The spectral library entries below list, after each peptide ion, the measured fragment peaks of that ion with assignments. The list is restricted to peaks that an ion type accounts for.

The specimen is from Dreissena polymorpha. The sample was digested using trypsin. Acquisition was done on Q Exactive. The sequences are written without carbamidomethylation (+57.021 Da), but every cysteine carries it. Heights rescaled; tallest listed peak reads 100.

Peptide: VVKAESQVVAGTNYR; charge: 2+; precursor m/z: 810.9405
1294.636 <100> "y12"
1094.556 <96> "y10"
1223.599 <70> "y11"
780.401 <64> "y7"
681.330 <55> "y6"
711.870 <47> "y13^2"
879.467 <45> "y8"
171.149 <35> "a2"
610.295 <35> "y5"
398.276 <27> "b4"
1007.526 <24> "y9"
1422.742 <20> "y13"
742.408 <15> "b7"
228.169 <15> "VK internal"
175.119 <13> "y1"
329.181 <13> "KAE internal"
380.265 <11> "b4-H2O"
527.317 <11> "b5"
199.143 <11> "b2"
327.202 <10> "QVV internal"
327.241 <8> "b3"
761.401 <5> "y14^2"
1205.587 <5> "y11-H2O"
702.862 <5> "y13-H2O^2"
200.140 <5> "KA internal"
228.133 <4> "QV internal"
841.477 <4> "b8"
201.085 <3> "AE internal"
Estimated probability: 0.99